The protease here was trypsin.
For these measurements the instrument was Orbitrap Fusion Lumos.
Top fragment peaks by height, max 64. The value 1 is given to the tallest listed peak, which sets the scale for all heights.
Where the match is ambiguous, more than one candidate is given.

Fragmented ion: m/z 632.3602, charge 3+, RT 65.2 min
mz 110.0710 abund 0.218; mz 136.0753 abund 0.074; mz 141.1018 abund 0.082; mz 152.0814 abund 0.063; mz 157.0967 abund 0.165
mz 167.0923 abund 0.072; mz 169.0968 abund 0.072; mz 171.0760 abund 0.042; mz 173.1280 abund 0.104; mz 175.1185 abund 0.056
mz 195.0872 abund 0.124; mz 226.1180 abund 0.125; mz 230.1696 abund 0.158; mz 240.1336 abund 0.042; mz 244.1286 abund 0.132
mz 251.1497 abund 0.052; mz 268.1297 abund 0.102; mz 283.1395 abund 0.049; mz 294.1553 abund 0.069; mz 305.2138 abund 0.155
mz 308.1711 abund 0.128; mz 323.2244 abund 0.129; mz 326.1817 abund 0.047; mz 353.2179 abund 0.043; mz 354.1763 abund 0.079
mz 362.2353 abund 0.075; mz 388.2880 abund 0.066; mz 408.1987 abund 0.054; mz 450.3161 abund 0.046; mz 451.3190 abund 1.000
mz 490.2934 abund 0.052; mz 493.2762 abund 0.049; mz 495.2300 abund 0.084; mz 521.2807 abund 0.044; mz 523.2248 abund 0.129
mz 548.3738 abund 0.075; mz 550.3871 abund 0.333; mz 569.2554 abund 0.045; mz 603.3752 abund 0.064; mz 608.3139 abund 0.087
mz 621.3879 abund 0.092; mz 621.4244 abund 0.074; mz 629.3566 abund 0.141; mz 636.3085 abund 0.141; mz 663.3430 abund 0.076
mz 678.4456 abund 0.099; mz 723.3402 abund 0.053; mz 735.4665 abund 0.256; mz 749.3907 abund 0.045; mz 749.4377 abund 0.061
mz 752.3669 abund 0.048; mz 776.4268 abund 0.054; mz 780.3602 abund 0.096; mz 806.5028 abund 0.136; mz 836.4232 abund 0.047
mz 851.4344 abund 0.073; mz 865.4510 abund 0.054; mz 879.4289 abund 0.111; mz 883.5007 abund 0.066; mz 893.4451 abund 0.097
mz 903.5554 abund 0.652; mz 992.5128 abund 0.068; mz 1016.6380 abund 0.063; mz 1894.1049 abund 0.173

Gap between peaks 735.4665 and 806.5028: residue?
For a gap of 71.0363, the match is alanine (A), with residue mass 71.0371.

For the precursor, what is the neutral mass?
Using (m/z − 1.00728) × 3, the mass is 1894.059 Da.

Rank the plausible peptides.
VGSLDNVGHLPAGGAVK(tmtpro) - firm

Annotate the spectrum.
451.3190 -> y1 | 550.3871 -> y2 | 621.4244 -> y3 | 678.4456 -> y4 | 735.4665 -> y5 | 806.5028 -> y6 | 903.5554 -> y7 | 1016.6380 -> y8 | 157.0967 -> b2 | 244.1286 -> b3 | 879.4289 -> b9 | 992.5128 -> b10 | 226.1180 -> b3-H2O | 569.2554 -> b6-NH3 | 851.4344 -> a9 | 141.1018 -> PA-CO internal | 167.0923 -> GH-CO internal | 169.0968 -> PA internal | 195.0872 -> GH internal | 251.1497 -> HL internal | 283.1395 -> PAGG internal | 294.1553 -> VGH internal | 308.1711 -> GHL internal | 354.1763 -> PAGGA internal | 408.1987 -> NVGH internal | 110.0710 -> imm. H | 305.2138 -> tag ion